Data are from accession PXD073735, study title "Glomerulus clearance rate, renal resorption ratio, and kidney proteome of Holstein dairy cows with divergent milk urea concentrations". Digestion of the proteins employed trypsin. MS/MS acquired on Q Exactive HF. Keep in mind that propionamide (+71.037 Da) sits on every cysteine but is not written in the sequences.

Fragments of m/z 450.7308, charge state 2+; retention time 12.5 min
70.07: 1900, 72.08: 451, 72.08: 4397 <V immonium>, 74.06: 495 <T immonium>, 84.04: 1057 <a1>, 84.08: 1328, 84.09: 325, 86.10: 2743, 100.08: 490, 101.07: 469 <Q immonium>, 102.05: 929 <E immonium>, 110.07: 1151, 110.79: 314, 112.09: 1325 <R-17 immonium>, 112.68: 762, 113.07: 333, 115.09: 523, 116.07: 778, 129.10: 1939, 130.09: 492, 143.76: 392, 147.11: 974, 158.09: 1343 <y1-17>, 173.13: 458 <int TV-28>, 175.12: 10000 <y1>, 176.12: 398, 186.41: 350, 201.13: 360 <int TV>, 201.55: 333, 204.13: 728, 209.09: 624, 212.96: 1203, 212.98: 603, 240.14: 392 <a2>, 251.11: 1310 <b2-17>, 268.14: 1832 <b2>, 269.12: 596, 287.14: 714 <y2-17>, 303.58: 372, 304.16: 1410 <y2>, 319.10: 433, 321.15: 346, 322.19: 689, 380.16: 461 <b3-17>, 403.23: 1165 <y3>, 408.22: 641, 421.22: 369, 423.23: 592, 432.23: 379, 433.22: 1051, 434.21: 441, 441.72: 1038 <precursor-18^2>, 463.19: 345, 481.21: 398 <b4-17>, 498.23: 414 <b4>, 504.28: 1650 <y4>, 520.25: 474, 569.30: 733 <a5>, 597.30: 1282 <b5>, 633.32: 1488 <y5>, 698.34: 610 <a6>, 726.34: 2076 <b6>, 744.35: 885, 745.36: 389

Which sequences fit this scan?
(-17.03)-QRETVER
Confidence: 0.99
Not ruled out: none close

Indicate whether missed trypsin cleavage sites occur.
Missed sites: 1, after R2.

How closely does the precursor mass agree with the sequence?
With a calculated m/z of 450.7303, the error comes to +1.1 ppm.

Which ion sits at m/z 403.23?
The m/z 403.23 peak is y3, meaning the last 3 residues (VER), charge 1+.